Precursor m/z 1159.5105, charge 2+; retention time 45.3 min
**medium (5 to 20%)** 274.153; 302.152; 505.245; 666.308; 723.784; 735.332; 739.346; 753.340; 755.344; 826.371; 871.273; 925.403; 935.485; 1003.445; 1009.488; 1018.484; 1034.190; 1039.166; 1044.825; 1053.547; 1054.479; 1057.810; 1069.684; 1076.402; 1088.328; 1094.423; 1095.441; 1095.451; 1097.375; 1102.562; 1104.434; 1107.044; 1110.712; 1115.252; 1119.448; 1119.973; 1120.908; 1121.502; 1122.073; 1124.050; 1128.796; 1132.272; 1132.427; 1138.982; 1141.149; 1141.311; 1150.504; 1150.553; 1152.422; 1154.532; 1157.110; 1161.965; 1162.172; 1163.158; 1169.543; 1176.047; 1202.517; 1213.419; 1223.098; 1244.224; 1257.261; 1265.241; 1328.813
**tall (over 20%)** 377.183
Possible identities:
1) SSYGGLTSPGFSYGMSSFQPGFG: strong, 90%
Formula: C105H144N24O34S | Calculated monoisotopic mass: 2316.9997 Da | Precursor mass error: +2.9 ppm | From protein: Keratin, type II cytoskeletal 8 (Krt8, P11679) | Measured neutral mass: 2317.006 Da | Order taken from the database: S1-T7, P9-F11, S12-M15, S17-F18, P20-G23
Matched peaks:
- 302.152: internal-PGF
- 377.183: y4
- 505.245: y5
- 666.308: b7
- 735.332: b8-18
- 739.346: y7
- 753.340: b8
- 826.371: y8
- 1054.479: b11
- 1150.504: precursor-18^2

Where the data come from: This sample is of Mus musculus origin. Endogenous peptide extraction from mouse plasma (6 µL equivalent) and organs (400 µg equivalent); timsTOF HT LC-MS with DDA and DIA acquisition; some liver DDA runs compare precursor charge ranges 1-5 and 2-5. The samples were not digested with a protease. Recorded on timsTOF HT.